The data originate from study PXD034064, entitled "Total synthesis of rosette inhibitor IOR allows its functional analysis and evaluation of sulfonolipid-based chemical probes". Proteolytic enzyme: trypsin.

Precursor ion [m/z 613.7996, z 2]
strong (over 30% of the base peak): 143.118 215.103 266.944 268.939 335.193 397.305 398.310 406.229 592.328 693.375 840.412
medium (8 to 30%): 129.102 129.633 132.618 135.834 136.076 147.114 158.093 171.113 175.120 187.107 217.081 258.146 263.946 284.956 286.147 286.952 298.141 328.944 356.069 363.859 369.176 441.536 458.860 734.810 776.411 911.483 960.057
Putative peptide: VDTAM[Oxidation]TSVASTK - very high, 99%
Modified residues: oxidation on M5
Elemental formula: C49H87N13O21S
Matched intensity: 36%
Cleavages seen: 7 of 11
Measured neutral mass: 1225.585 Da
Cleavage: one end was not made by the enzyme
Residues the ladder does not order: V1-D2, T3-A4, S7-V8, S10-T11
Peaks accounted for:
m/z 592.328: y6
m/z 693.375: y7
m/z 840.412: y8
m/z 215.103: b2
m/z 335.193: y3
m/z 406.229: y4
m/z 187.107: a2
m/z 776.411: y8-CH4SO
m/z 129.102: y1-H2O
m/z 298.141: b3-H2O
m/z 369.176: b4-H2O
m/z 147.114: y1
m/z 258.146: internal SVA